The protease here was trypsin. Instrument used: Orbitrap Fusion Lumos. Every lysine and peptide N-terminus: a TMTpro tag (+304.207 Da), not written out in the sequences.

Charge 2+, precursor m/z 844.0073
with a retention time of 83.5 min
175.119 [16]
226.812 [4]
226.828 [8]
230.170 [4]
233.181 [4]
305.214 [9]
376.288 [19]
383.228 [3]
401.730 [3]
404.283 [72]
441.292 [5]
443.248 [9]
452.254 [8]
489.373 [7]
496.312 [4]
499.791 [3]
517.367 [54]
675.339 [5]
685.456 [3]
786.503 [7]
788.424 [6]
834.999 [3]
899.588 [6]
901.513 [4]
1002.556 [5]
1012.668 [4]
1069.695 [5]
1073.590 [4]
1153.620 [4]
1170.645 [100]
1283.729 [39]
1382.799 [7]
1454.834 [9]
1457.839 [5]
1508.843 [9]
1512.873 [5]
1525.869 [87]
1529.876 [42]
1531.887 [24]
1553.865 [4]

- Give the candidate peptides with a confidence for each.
    VIPATILGIQSDR: near certain, 99%

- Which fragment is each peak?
  175.119 = y1; 305.214 = intact tag; 376.288 = a1; 383.228 = IPAT internal; 404.283 = b1; 489.373 = a2; 496.312 = PATIL internal; 517.367 = b2; 675.339 = y6; 685.456 = b4; 786.503 = b5; 788.424 = y7; 834.999 = precursor-H2O++; 899.588 = b6; 901.513 = y8; 1002.556 = y9; 1012.668 = b7; 1069.695 = b8; 1073.590 = y10; 1153.620 = y11-NH3; 1170.645 = y11; 1283.729 = y12

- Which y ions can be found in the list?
  y1, y6, y7, y8, y9, y10, y11 and y12.

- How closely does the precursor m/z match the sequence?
  The theoretical m/z is 844.0073, which gives an error of 0.0 ppm.